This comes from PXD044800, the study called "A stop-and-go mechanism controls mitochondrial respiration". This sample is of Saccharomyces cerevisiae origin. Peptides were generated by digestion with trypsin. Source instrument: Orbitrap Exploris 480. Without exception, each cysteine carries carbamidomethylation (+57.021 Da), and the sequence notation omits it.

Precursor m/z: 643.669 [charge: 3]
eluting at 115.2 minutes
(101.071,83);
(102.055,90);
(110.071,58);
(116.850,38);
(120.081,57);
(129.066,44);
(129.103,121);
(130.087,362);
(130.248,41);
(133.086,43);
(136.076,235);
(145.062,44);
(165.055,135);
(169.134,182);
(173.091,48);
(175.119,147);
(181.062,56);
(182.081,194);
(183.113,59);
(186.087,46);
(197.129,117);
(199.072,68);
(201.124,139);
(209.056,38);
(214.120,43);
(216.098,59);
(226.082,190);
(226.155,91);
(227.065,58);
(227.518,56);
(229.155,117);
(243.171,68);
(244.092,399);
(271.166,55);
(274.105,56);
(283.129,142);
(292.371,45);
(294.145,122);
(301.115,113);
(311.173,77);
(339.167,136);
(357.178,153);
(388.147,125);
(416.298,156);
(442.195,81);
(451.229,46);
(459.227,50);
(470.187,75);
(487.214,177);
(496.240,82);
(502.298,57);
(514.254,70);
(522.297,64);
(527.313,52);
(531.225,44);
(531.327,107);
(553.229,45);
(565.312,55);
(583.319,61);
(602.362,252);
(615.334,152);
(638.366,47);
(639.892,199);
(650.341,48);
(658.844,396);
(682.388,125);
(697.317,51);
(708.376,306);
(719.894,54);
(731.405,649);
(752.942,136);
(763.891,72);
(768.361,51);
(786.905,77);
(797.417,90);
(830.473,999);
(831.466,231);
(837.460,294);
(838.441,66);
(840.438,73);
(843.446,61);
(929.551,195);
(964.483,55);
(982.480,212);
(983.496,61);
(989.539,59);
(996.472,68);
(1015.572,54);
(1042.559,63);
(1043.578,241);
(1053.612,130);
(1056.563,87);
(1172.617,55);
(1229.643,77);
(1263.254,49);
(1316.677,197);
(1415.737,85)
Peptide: no peptide assigned
Observed mass: 1927.985 Da